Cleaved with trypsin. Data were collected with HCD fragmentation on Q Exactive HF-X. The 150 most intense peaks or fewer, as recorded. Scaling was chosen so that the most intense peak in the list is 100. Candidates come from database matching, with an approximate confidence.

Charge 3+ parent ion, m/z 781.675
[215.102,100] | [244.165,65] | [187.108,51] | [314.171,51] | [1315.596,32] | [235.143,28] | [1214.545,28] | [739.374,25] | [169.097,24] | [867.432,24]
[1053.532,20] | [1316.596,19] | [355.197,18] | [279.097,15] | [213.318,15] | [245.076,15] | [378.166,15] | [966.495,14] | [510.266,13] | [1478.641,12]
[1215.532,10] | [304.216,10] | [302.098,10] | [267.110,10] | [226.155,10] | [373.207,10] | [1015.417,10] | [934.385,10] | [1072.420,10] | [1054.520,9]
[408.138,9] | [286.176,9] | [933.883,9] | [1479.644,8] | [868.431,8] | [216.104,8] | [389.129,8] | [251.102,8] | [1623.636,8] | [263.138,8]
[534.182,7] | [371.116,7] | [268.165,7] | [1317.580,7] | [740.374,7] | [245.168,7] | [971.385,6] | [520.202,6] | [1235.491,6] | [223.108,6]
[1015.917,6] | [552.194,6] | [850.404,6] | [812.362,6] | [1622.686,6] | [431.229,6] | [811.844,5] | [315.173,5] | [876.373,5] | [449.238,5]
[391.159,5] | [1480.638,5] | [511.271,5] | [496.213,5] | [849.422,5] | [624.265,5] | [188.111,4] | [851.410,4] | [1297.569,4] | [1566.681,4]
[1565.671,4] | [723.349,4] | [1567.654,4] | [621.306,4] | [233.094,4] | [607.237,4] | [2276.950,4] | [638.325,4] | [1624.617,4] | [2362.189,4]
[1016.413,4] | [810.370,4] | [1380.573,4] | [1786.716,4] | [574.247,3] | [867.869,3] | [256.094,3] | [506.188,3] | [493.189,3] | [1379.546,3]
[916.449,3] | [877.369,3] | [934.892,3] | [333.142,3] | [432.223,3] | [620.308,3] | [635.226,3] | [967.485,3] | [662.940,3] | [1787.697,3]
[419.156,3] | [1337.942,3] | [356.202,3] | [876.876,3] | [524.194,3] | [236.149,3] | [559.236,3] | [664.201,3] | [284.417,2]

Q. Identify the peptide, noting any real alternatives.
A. VDVYDEGSYTC[Carboxymethyl]SVQTQHEPK
Conf.: 0.99

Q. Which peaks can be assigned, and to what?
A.
ion	m/z
y3²⁺	187.108
b2	215.102
b2+i	216.104
int SY-CO	223.108
y2-H2O	226.155
int VY-CO	235.143
int VY-CO+i	236.149
y2	244.165
int DE	245.076
y2+i	245.168
int SY	251.102
int VY	263.138
int HE	267.110
int YD	279.097
a3	286.176
int DEG	302.098
b3	314.171
b3+i	315.173
y3-H2O	355.197
y3-H2O+i	356.202
y3	373.207
int DVY	378.166
int DEGS	389.129
int YDE	408.138
int DVYD	493.189
int TQHE	496.213
y4	510.266
y4+i	511.271
b5-H2O	574.247
y5-H2O	620.308
y5-NH3	621.306
y5	638.325
y6	739.374
y6+i	740.374
y14²⁺	811.844
y7-H2O	849.422
y7-NH3	850.404
y7-NH3+i	851.410
y7	867.432
y15-NH3²⁺	867.869
y7+i	868.431
y15²⁺	876.373
y15²⁺+i	876.876
y16²⁺	933.883
y16²⁺+i	934.385
y16²⁺+2i	934.892
y8	966.495
y17²⁺	1015.417
y17²⁺+i	1015.917
y17²⁺+2i	1016.413
y9	1053.532
y10	1214.545
y11-H2O	1297.569
y11	1315.596
y11+i	1316.596
y12	1478.641
y12+i	1479.644
y12+2i	1480.638
y13	1565.671
y13+i	1566.681
y14	1622.686